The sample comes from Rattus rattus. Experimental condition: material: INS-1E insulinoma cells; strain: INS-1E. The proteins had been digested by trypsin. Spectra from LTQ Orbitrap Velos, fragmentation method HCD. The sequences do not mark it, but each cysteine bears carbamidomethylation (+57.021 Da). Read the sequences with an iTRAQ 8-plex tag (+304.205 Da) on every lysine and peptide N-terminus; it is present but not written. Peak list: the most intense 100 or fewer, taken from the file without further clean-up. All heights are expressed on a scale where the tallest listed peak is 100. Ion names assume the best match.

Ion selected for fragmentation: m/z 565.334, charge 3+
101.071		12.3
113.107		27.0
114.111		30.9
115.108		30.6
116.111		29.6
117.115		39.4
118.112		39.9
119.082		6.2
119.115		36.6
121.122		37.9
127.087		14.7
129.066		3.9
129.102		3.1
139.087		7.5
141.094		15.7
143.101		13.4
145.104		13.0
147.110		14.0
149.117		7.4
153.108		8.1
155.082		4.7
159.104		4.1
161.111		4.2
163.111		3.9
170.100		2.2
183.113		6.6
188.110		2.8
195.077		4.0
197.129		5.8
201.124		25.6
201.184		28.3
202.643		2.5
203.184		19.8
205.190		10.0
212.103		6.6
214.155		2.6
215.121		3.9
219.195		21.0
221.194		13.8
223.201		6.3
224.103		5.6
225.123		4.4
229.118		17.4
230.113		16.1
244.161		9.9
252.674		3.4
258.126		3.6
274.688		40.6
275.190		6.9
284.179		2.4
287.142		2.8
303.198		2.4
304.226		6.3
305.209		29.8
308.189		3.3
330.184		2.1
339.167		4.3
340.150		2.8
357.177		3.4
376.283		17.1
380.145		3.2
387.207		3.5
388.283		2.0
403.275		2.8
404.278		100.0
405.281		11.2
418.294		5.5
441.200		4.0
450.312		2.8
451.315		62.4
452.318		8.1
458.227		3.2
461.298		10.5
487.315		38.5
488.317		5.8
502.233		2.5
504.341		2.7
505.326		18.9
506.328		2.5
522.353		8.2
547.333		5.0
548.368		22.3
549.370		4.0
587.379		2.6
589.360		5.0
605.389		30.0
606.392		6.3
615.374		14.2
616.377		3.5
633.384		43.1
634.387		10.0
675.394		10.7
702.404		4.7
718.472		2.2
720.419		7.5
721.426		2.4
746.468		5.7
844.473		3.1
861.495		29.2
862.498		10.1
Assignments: y1 +K 451.315, y2 +P 548.368, y2(2+) 274.688, y3 +G 605.389, y3(2+) 303.198, y4 +D 720.419, b1 +V 404.278, b2 +T 505.326, b3 +Q 633.384, b4 +L 746.468, b5 +D 861.495, y3-H2O 587.379, y4-H2O 702.404, b2-H2O 487.315, b3-H2O 615.374, b5-NH3 844.473, a1 376.283, a4 718.472, int. GP-CO 127.087, int. GP 155.082, int. LD-CO 201.124, int. TQ-H2O 212.103, int. LD 229.118, int. TQ 230.113, int. QLD 357.177, int. TQLD 458.227, Q immonium 101.071, cleaved tag 305.209, reporter ion 113.107, reporter ion 114.111, reporter ion 115.108, reporter ion 116.111, reporter ion 117.115, reporter ion 118.112, reporter ion 119.115, reporter ion 121.122, y2(2+) M+1 275.190, b1 M+1 405.281, y1 M+1 452.318, b2-H2O M+1 488.317, b2 M+1 506.328, y2 M+1 549.370, y3 M+1 606.392, b3-H2O M+1 616.377, b3 M+1 634.387, y4 M+1 721.426, b5 M+1 862.498
Candidate: VTQLDLDGPK
Confidence: 99%
Modified residues: only the fixed ones; Monoisotopic mass: 1692.9872 Da; Share of listed intensity explained: 72%; Neutral mass: 1692.980 Da